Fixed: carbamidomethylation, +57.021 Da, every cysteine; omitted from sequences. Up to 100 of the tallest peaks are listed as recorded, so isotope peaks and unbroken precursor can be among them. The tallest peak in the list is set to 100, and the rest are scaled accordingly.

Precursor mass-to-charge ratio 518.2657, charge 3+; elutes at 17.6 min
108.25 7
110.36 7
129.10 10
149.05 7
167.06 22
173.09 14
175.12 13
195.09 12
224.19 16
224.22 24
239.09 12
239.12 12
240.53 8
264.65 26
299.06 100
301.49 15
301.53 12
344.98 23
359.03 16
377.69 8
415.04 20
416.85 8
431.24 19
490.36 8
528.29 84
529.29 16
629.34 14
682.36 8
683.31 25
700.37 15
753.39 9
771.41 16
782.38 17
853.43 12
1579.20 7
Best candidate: THTTQGGVAATPGAQR (0.99)
Modified residues: none | Precursor mass error: -0.1 ppm | Share of listed intensity explained: 45% | Backbone bonds with an ion: 8 of 15 | Species: Streptomyces peucetius | Precursor neutral mass: 1551.775 Da | Cleavage: one end was not made by the enzyme
Annotation: 175.12 (y1), 431.24 (y4), 528.29 (y5), 264.65 (y5^2), 629.34 (y6), 700.37 (y7), 771.41 (y8), 239.12 (b2), 683.31 (b7), 782.38 (b8), 682.36 (y7-H2O), 377.69 (y8-NH3^2), 173.09 (internal AT), 529.29 (y5 13C)

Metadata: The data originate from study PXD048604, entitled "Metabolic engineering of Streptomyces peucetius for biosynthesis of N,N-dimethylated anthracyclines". This sample is of Streptomyces peucetius subsp. caesius origin. Digestion of the proteins employed trypsin. Instrument: Q Exactive HF (fragmentation by HCD).